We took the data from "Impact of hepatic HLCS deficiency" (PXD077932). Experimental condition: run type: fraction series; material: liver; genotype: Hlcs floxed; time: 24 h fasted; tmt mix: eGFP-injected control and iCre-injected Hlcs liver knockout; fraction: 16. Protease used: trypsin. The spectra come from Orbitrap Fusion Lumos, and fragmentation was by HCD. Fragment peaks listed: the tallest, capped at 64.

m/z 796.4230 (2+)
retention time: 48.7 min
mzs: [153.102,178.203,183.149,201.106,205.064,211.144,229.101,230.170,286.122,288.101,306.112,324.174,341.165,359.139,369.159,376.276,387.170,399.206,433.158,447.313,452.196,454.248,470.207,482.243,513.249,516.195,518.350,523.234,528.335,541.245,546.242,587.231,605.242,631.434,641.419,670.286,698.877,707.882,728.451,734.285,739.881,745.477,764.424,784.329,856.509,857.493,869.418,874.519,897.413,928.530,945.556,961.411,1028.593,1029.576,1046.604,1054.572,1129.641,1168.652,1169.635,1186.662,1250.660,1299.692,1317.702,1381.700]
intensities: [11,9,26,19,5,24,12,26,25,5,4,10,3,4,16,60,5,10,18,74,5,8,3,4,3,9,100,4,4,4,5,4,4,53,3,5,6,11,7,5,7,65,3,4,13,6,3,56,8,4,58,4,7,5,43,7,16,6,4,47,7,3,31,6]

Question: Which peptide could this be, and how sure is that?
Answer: LPMGM[Oxidation]TAENLAAK[TMT6plex]
Probability: 0.99

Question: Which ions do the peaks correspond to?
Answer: 183.149 a2; 201.106 internal PM-CO; 205.064 internal GM[Oxidation]; 211.144 b2; 229.101 internal PM; 230.170 tag ion; 286.122 internal PMG; 288.101 internal GM[Oxidation]T-H2O; 306.112 internal GM[Oxidation]T; 324.174 b3-H2O; 376.276 y1; 399.206 b4; 433.158 internal PMGM[Oxidation]; 447.313 y2; 482.243 b5-CH4SO; 518.350 y3; 546.242 b5; 605.242 internal PMGM[Oxidation]TA; 631.434 y4; 707.882 y12-CH4SO^2; 728.451 y5-NH3; 739.881 y12^2; 745.477 y5; 764.424 p-CH4SO^2; 856.509 y6-H2O; 857.493 y6-NH3; 874.519 y6; 897.413 b9-CH4SO; 928.530 y7-NH3; 945.556 y7; 961.411 b9; 1028.593 y8-H2O; 1029.576 y8-NH3; 1046.604 y8; 1129.641 y9-CH4SO; 1186.662 y10-CH4SO; 1250.660 y10; 1317.702 y11-CH4SO; 1381.700 y11

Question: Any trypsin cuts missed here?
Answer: The peptide contains none.

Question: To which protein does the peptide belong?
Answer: 3-ketoacyl-CoA thiolase, mitochondrial (Acaa2, Q8BWT1), residues 159 to 171.

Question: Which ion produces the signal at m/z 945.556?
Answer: Ion: y7. m/z: 945.556. Corresponds to the last 7 residues (AENLAAK), charge 1+.